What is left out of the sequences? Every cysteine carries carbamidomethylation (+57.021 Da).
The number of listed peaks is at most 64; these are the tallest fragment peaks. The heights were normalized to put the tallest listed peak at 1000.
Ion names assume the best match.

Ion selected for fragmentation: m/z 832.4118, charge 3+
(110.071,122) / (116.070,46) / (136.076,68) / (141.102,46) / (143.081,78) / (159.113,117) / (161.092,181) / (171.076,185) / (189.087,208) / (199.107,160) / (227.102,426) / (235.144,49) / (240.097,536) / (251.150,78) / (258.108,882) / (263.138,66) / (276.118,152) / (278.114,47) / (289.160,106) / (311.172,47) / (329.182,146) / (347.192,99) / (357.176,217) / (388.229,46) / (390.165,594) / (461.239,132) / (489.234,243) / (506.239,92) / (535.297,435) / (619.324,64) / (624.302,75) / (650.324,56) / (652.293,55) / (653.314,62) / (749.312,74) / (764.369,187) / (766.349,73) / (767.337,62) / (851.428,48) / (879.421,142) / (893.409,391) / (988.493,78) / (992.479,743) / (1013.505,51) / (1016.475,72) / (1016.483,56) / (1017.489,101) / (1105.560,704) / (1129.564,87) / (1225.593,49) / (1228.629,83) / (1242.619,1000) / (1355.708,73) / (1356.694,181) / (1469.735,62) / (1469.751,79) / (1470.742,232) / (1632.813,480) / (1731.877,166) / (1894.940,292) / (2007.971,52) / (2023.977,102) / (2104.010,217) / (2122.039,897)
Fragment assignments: {"289.160": "y3 +GGR", "388.229": "y4 +V", "535.297": "y5 +F", "650.324": "y6 +D", "764.369": "y7 +N", "893.409": "y8 +E", "992.479": "y9 +V", "1105.560": "y10 +L", "1242.619": "y11 +H", "1355.708": "y12 +L", "1469.751": "y13 +N", "1632.813": "y14 +Y", "1894.940": "y16 +YV", "2023.977": "y17 +E", "189.087": "b2 +TS", "276.118": "b3 +S", "1225.593": "y11-NH3", "2104.010": "y18-NH3", "171.076": "b2-H2O", "258.108": "b3-H2O", "357.176": "b4-H2O", "161.092": "a2", "199.107": "int. PE-CO", "227.102": "int. PE", "235.144": "int. YV-CO", "251.150": "int. LH", "263.138": "int. YV", "278.114": "int. YN", "390.165": "int. PEY", "489.234": "int. VPEY", "652.293": "int. PEYVY", "110.071": "immonium H", "136.076": "immonium Y"}
Candidate: TSSVPEYVYNLHLVENDFVGGR, secure
Calculated mass: 2494.2129 Da
Explained intensity: 68%
Cleavages seen: 16 of 21
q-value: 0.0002
Neutral mass: 2494.214 Da
Residues the ladder does not order: T1-S2, V4-P5, Y7-V8, G20-R22

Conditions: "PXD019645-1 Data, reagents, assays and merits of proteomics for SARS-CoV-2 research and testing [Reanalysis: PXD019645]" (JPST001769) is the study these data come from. The data also served to build spectral libraries for DIA and PRM assays of SARS-CoV-2 proteins. Digestion protease: trypsin. Run on Orbitrap Fusion Lumos.